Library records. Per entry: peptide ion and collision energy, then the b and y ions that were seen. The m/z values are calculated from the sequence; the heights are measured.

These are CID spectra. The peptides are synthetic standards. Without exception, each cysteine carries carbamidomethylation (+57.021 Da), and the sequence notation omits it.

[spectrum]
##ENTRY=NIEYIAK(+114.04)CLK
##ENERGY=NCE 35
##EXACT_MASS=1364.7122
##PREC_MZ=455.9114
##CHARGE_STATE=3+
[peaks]
147.113 = 20 [y1]; 228.134 = 120 [b2]; 260.197 = 10 [y2]; 331.686 = 30 [y4^2]; 357.177 = 30 [b3]; 367.205 = 90 [y5^2]; 420.228 = 60 [y3]; 423.747 = 40 [y6^2]
473.753 = 10 [b7^2]; 505.279 = 90 [y7^2]; 520.240 = 30 [b4]; 569.800 = 1000 [y8^2]; 610.311 = 10 [b9^2]; 626.342 = 110 [y9^2]; 633.324 = 30 [b5]; 662.365 = 30 [y4]
733.403 = 40 [y5]

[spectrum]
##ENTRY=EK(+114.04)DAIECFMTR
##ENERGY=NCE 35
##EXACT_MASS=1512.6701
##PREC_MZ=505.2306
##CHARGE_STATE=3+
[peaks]
175.119 = 90 [y1]; 186.598 = 40 [b2^2]; 204.107 = 20 [y3^2]; 244.111 = 70 [b3^2]; 276.167 = 290 [y2]; 277.641 = 150 [y4^2]; 279.630 = 10 [b4^2]; 336.172 = 40 [b5^2]
357.657 = 610 [y5^2]; 372.188 = 50 [b2]; 400.693 = 260 [b6^2]; 407.207 = 530 [y3]; 422.178 = 690 [y6^2]; 478.720 = 100 [y7^2]; 480.708 = 370 [b7^2]; 487.215 = 720 [b3]
514.239 = 40 [y8^2]; 554.276 = 1000 [y4]; 558.252 = 50 [b4]; 571.752 = 60 [y9^2]; 619.763 = 150 [b9^2]; 670.286 = 40 [b10^2]; 671.336 = 320 [b5]; 692.821 = 50 [y10^2]
714.306 = 580 [y5]; 800.378 = 140 [b6]; 843.349 = 280 [y6]; 960.409 = 30 [b7]

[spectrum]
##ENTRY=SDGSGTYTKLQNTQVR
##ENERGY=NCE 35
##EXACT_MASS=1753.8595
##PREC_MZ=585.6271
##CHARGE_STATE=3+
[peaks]
175.119 = 60 [y1]; 203.066 = 10 [b2]; 252.150 = 10 [y4^2]; 260.088 = 10 [b3]; 274.187 = 290 [y2]; 309.172 = 40 [y5^2]; 347.120 = 20 [b4]; 373.201 = 210 [y6^2]
402.246 = 240 [y3]; 404.141 = 10 [b5]; 429.743 = 190 [y7^2]; 449.201 = 210 [b9^2]; 493.791 = 30 [y8^2]; 503.294 = 370 [y4]; 505.189 = 20 [b6]; 505.743 = 590 [b10^2]
544.315 = 40 [y9^2]; 569.772 = 610 [b11^2]; 617.337 = 930 [y5]; 625.846 = 10 [y10^2]; 626.794 = 330 [b12^2]; 668.252 = 190 [b7]; 676.370 = 20 [y11^2]; 677.318 = 280 [b13^2]
704.881 = 20 [y12^2]; 741.347 = 420 [b14^2]; 745.395 = 1000 [y6]; 769.300 = 50 [b8]; 776.908 = 70 [y14^2]; 790.881 = 250 [b15^2]; 834.421 = 10 [y15^2]; 858.479 = 110 [y7]
897.395 = 290 [b9]; 1010.479 = 200 [b10]; 1138.537 = 50 [b11]

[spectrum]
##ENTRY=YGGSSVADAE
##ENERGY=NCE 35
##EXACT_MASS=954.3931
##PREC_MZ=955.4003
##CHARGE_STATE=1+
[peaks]
365.146 = 36 [b4]; 405.162 = 24 [y4]; 504.230 = 96 [y5]; 551.246 = 205 [b6]; 591.262 = 72 [y6]; 622.283 = 241 [b7]; 678.294 = 24 [y7]; 735.316 = 108 [y8]
737.310 = 1000 [b8]; 792.337 = 48 [y9]; 808.347 = 832 [b9]

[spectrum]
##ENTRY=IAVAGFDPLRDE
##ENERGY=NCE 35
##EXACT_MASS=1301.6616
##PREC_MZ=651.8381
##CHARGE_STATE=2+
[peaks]
185.128 = 22 [b2]; 263.087 = 111 [y2]; 284.197 = 200 [b3]; 355.234 = 156 [b4]; 412.255 = 111 [b5]; 419.188 = 156 [y3]; 446.214 = 44 [y7^2]; 474.725 = 22 [y8^2]
510.243 = 111 [y9^2]; 520.798 = 133 [b10^2]; 532.273 = 44 [y4]; 559.324 = 689 [b6]; 578.311 = 511 [b11^2]; 595.296 = 133 [y11^2]; 629.325 = 978 [y5]; 674.351 = 333 [b7]
744.352 = 578 [y6]; 771.404 = 22 [b8]; 884.488 = 111 [b9]; 891.421 = 444 [y7]; 948.442 = 1000 [y8]; 1019.479 = 622 [y9]; 1040.589 = 267 [b10]; 1118.548 = 156 [y10]
1155.616 = 67 [b11]; 1189.585 = 44 [y11]

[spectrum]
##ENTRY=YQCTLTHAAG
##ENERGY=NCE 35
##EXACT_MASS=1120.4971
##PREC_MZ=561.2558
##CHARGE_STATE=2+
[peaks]
292.129 = 310 [b2]; 355.172 = 70 [y4]; 415.695 = 20 [y8^2]; 452.160 = 150 [b3]; 452.703 = 30 [b7^2]; 456.220 = 140 [y5]; 479.724 = 100 [y9^2]; 488.221 = 340 [b8^2]
523.740 = 1000 [b9^2]; 569.304 = 30 [y6]; 666.292 = 50 [b5]; 670.352 = 140 [y7]; 767.339 = 50 [b6]; 830.383 = 800 [y8]; 904.398 = 40 [b7]; 975.435 = 60 [b8]

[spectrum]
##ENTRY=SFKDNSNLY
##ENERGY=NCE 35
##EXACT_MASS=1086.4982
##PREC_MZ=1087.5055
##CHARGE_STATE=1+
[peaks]
363.203 = 20 [b3]; 478.230 = 100 [b4]; 592.273 = 150 [b5]; 610.283 = 40 [y5]; 679.305 = 140 [b6]; 725.310 = 30 [y6]; 793.348 = 210 [b7]; 853.405 = 500 [y7]
906.432 = 1000 [b8]; 1000.473 = 20 [y8]

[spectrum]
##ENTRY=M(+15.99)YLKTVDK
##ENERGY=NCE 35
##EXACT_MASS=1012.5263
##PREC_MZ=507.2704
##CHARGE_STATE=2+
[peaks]
147.113 = 80 [y1]; 262.140 = 280 [y2]; 311.106 = 440 [b2]; 352.221 = 80 [y6^2]; 361.208 = 120 [y3]; 424.190 = 680 [b3]; 433.753 = 160 [y7^2]; 462.256 = 560 [y4]
590.351 = 640 [y5]; 653.333 = 80 [b5]; 703.435 = 1000 [y6]; 752.401 = 200 [b6]; 866.498 = 160 [y7]; 867.428 = 800 [b7]

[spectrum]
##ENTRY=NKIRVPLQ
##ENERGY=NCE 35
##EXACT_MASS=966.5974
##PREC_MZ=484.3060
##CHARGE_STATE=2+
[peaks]
147.076 = 40 [y1]; 243.145 = 50 [b2]; 260.160 = 20 [y2]; 354.729 = 10 [b6^2]; 356.229 = 70 [b3]; 357.213 = 80 [y3]; 411.271 = 100 [b7^2]; 427.285 = 70 [y7^2]
456.282 = 1000 [y4]; 512.330 = 30 [b4]; 611.399 = 100 [b5]; 612.383 = 180 [y5]; 708.452 = 30 [b6]; 725.467 = 320 [y6]; 821.536 = 130 [b7]

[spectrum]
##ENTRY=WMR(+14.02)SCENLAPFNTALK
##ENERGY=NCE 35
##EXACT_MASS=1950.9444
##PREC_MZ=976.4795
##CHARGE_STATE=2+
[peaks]
331.234 = 20 [y3]; 432.282 = 50 [y4]; 488.244 = 20 [b3]; 546.325 = 40 [y5]; 575.276 = 10 [b4]; 581.760 = 20 [b9^2]; 693.393 = 20 [y6]; 735.307 = 20 [b5]
790.446 = 450 [y7]; 811.366 = 60 [b13^2]; 817.920 = 20 [y14^2]; 846.885 = 80 [b14^2]; 861.483 = 130 [y8]; 864.349 = 90 [b6]; 883.440 = 20 [y15^2]; 903.427 = 60 [b15^2]
1088.610 = 70 [y10]; 1091.476 = 180 [b8]; 1162.513 = 1000 [b9]; 1217.652 = 20 [y11]; 1259.566 = 20 [b10]; 1377.683 = 20 [y12]; 1406.634 = 80 [b11]; 1464.715 = 40 [y13]
1520.677 = 60 [b12]; 1621.725 = 30 [b13]; 1692.762 = 80 [b14]; 1805.846 = 50 [b15]

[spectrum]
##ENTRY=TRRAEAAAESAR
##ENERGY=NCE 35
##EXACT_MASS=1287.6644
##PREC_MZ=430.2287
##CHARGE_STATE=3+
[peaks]
175.119 = 290 [y1]; 207.632 = 190 [b3^2]; 243.151 = 80 [b4^2]; 246.156 = 60 [y2]; 258.156 = 60 [b2]; 267.138 = 40 [y5^2]; 302.656 = 40 [y6^2]; 307.672 = 1000 [b5^2]
333.188 = 730 [y3]; 338.175 = 20 [y7^2]; 343.191 = 250 [b6^2]; 378.709 = 130 [b7^2]; 414.257 = 300 [b3]; 462.231 = 570 [y4]; 478.749 = 750 [b9^2]; 485.294 = 30 [b4]
516.265 = 260 [y10^2]; 522.265 = 620 [b10^2]; 533.268 = 820 [y5]; 557.784 = 570 [b11^2]; 604.305 = 410 [y6]; 614.337 = 20 [b5]; 675.342 = 440 [y7]; 756.411 = 10 [b7]
804.385 = 50 [y8]; 875.422 = 50 [y9]

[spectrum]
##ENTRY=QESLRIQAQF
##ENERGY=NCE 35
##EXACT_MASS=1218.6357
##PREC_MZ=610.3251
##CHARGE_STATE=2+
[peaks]
258.108 = 70 [b2]; 294.145 = 140 [y2]; 345.140 = 20 [b3]; 364.208 = 20 [b6^2]; 365.182 = 230 [y3]; 428.238 = 10 [b7^2]; 458.225 = 30 [b4]; 463.756 = 150 [b8^2]
481.775 = 20 [y8^2]; 493.241 = 120 [y4]; 527.786 = 1000 [b9^2]; 546.296 = 20 [y9^2]; 727.410 = 150 [b6]; 762.426 = 120 [y6]; 855.468 = 380 [b7]; 875.510 = 30 [y7]
926.505 = 260 [b8]; 962.542 = 210 [y8]; 1054.564 = 20 [b9]

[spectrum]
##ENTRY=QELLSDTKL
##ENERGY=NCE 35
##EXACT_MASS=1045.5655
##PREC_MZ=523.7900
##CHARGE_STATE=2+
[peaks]
258.108 = 105 [b2]; 361.245 = 421 [y3]; 371.193 = 105 [b3]; 395.239 = 53 [y7^2]; 458.243 = 158 [b8^2]; 476.271 = 263 [y4]; 484.277 = 53 [b4]; 563.304 = 1000 [y5]
676.388 = 316 [y6]; 686.336 = 211 [b6]; 789.472 = 158 [y7]

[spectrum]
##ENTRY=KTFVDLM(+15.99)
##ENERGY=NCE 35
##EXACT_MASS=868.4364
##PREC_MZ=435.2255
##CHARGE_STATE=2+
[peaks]
166.053 = 440 [y1]; 230.150 = 150 [b2]; 279.137 = 520 [y2]; 296.160 = 10 [b5^2]; 352.703 = 20 [b6^2]; 377.218 = 220 [b3]; 394.164 = 820 [y3]; 476.287 = 1000 [b4]
493.233 = 240 [y4]; 591.314 = 560 [b5]; 640.301 = 230 [y5]; 704.398 = 710 [b6]; 741.349 = 30 [y6]